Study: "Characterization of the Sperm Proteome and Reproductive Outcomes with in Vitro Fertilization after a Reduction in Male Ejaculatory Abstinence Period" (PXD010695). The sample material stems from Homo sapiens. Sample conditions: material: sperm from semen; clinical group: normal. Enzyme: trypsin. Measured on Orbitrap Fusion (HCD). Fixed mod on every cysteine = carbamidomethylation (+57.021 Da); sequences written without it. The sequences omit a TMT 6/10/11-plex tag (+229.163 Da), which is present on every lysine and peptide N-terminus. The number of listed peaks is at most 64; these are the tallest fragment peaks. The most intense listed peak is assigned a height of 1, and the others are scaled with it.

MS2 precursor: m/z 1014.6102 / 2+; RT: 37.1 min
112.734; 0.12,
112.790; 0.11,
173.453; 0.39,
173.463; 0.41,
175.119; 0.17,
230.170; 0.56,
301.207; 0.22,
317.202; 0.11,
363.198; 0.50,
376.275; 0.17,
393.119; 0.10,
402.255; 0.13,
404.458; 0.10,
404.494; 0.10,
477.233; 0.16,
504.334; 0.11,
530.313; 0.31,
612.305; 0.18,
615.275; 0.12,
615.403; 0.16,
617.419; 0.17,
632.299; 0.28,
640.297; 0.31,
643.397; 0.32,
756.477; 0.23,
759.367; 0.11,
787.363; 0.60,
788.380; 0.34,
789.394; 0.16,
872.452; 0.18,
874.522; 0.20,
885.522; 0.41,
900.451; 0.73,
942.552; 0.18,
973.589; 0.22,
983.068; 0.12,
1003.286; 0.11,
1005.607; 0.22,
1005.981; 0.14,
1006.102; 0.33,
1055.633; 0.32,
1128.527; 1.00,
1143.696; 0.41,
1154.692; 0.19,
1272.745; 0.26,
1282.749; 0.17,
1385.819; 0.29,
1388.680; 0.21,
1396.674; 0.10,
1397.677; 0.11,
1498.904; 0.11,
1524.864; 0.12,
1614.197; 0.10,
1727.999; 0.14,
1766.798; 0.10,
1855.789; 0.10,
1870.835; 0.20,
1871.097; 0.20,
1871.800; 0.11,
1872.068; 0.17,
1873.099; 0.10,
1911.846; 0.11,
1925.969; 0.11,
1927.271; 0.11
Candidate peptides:
#1 ATQLLEGLVQELQK (99%)
Formula: C85[13C]8H160N20[15N]2O27
Error: +1.3 ppm
Explained intensity: 41%
Bonds covered: 13 of 13
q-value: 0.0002
Precursor neutral mass: 2027.206 Da
Labelled peaks: 376.28: y1, 504.33: y2, 617.42: y3, 874.52: y5, 973.59: y6, 1143.70: y8, 1272.75: y9, 1385.82: y10, 1498.90: y11, 1728.00: y13, 301.21: b1, 402.26: b2, 530.31: b3, 643.40: b4, 756.48: b5, 885.52: b6, 942.55: b7, 1055.63: b8, 1154.69: b9, 1282.75: b10, 1524.86: b12, 615.40: a4, 1005.61: parent-H2O++, 1006.10: parent-NH3++, 230.17: whole tag